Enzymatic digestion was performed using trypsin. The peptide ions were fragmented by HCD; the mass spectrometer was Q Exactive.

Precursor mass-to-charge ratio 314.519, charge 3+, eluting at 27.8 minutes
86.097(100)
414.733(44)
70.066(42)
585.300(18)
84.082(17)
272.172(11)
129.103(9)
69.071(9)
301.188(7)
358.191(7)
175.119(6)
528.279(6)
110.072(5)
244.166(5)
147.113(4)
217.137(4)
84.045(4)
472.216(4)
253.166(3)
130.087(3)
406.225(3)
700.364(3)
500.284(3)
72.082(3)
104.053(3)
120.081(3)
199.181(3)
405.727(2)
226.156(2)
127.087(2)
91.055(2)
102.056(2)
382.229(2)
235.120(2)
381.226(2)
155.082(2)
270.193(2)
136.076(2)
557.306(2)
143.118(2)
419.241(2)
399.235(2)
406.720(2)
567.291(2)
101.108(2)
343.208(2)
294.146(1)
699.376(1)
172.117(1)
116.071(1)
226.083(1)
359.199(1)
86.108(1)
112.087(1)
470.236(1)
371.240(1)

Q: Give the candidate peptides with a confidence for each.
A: ILREEGPK - 99%

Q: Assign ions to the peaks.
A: 86.097 = imm. L/I; 414.733 = y7²⁺; 70.066 = imm. P; 84.082 = imm. K-NH3; 129.103 = y1-H2O; 301.188 = y3; 358.191 = y6²⁺; 528.279 = internal-LREE; 244.166 = y2; 147.113 = y1; 84.045 = imm. E-H2O; 472.216 = internal-REEG; 130.087 = y1-NH3; 199.181 = a2; 405.727 = y7-H2O²⁺; 226.156 = y2-H2O; 127.087 = internal-GP-CO; 102.056 = imm. E; 381.226 = internal-LRE-H2O; 155.082 = internal-GP; 270.193 = internal-LR; 399.235 = internal-LRE; 101.108 = imm. K; 112.087 = imm. R-NH3

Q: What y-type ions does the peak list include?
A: y1, y2, y3, y6 and y7.